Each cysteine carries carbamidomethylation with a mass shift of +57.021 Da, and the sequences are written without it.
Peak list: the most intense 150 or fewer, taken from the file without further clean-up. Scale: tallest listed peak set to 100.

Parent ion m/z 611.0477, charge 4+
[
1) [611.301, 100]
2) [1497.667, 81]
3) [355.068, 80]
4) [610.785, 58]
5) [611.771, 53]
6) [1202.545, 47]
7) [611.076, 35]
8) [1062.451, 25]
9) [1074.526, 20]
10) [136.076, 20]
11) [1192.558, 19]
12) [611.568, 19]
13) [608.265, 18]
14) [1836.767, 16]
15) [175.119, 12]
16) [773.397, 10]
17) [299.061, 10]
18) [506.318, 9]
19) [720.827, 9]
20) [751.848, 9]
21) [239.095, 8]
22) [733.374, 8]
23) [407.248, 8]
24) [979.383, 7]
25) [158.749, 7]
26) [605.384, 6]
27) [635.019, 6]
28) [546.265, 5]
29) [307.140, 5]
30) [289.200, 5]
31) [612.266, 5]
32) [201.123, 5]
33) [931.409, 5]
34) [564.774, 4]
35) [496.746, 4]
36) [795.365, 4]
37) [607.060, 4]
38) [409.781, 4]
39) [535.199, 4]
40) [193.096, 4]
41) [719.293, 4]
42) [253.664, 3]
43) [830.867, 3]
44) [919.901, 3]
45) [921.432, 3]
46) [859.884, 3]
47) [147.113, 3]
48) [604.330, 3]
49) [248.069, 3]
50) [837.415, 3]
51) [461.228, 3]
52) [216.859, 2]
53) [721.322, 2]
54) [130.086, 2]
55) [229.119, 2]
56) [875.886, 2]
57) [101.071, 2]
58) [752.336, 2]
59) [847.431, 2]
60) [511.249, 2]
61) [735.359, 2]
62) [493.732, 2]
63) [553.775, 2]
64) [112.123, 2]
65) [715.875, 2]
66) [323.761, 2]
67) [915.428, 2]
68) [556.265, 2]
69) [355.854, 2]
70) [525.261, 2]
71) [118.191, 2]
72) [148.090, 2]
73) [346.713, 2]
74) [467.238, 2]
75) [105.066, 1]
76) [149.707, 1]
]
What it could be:
1. LRHVVSCSSQDSTHCAENLLK (90%)
Mods: only the fixed ones | Theoretical neutral mass: 2440.1587 Da | Mass error: +1.2 ppm | Protein match: DNA repair protein XRCC1 (XRCC1, P18887) | Organism: Homo sapiens
Peak assignments: [(147.113, "y1"), (847.431, "y7"), (751.848, "y13 2+"), (795.365, "y14 2+"), (1836.767, "y16"), (407.248, "b3"), (506.318, "b4"), (253.664, "b4 2+"), (605.384, "b5"), (346.713, "b6 2+"), (130.086, "y1-NH3"), (720.827, "b13-NH3 2+"), (101.071, "imm Q")]

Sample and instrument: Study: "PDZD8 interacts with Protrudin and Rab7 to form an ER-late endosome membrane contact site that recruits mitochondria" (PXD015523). The sample was prepared from Homo sapiens. Sample conditions: strain: HCT116; material: cells; treatment: DSP crosslinking; extract: immunoprecipitation, on-bead tryptic digest. Proteins were subjected to digestion with trypsin. Spectra from Q Exactive Plus. Fragment m/z values are singly charged equivalents where a charge could be assigned, and as recorded otherwise.